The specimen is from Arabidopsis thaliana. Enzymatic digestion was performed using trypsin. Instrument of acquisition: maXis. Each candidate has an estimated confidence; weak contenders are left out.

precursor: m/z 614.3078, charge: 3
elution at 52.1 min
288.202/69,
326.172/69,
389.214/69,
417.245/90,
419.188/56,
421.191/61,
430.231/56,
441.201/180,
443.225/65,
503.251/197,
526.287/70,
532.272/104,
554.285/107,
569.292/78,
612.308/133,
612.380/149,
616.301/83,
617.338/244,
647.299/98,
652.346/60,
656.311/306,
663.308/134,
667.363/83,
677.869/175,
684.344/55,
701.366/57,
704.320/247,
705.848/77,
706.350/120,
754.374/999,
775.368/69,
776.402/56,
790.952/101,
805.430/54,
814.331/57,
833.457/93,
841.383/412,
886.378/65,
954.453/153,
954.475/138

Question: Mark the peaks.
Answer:
389.214,y(3)+ +VDR
647.299,y(5)+ +EE
704.320,y(6)+ +G
841.383,y(7)+ +H
421.191,y(7)++
954.453,y(8)+ +L
656.311,y(11)++ +EDI
705.848,y(12)++ +V
754.374,y(13)++ +P
503.251,y(13)+++
569.292,b(10)++
776.402,b(14)++
326.172,int PVE
441.201,int PVED
554.285,int PVEDI
667.363,int PVEDIL
706.350,y(12)++ M+1

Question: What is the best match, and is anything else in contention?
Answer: GYIPVEDILHGEEVDR
Posterior probability: 99%